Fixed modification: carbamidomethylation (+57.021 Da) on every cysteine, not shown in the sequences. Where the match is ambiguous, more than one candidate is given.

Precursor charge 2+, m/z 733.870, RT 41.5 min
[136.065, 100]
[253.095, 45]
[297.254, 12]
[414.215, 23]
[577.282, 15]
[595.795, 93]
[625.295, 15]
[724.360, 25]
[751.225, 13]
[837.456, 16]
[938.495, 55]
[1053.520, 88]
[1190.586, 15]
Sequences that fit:
1. YLHDTIVSYAER (firm, 99%)
Chemical formula: C66H99N17O21 | Bond coverage: 6 of 11 | Protein match: Aminotransferase, class III (BruAb2_0284, Q579G6) | Position in protein: 670-681 | Neutral mass: 1465.725 Da | Residues whose order the peaks leave open: Y1-L2, S8-R12
Peak assignments: 625.295 is y(5); 724.360 is y(6) +V; 837.456 is y(7) +I; 938.495 is y(8) +T; 1053.520 is y(9) +D; 1190.586 is y(10) +H; 595.795 is y(10)++; 414.215 is b(3) +YLH; 253.095 is internal HD

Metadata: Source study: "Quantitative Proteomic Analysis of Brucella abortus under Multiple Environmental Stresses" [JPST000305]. Sample: Brucella abortus. Sample conditions: strain: 104-M; material: cells. Digestion of the proteins employed trypsin. Source instrument: Q Exactive.